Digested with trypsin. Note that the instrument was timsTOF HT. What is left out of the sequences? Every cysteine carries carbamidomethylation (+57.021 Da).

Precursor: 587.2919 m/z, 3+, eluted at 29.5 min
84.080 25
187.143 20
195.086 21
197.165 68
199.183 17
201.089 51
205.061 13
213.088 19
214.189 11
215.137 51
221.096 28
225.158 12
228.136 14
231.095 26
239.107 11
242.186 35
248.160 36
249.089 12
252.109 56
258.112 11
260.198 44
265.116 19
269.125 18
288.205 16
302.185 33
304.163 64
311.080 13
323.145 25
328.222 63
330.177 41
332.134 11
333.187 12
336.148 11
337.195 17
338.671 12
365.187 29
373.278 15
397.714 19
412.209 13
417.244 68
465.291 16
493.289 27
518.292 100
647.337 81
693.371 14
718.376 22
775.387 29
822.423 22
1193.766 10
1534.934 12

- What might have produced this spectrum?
  KIGGHAEEYGAETLER
ID confidence: 0.99

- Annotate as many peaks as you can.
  {"y_2 +ER": 304.163, "y_3 +L": 417.244, "y_4 +T": 518.292, "y_5 +E": 647.337, "y_6 +A": 718.376, "y_7 +G": 775.387, "b_2 +KI": 242.186, "b_5 +GGH": 493.289, "b_7 +AE": 693.371, "b_8 +E": 822.423, "b_2-NH3": 225.158, "b_7-NH3++": 338.671, "a_2": 214.189, "a_5": 465.291, "internal-IGG": 228.136, "internal-GGH": 252.109, "internal-GGHA": 323.145, "Imm-K-NH3": 84.080}

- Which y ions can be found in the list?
  y2, y3, y4, y5, y6 and y7.

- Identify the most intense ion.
  At m/z 518.292 the ion is y_4, which denotes the last 4 residues (TLER), charge 1+.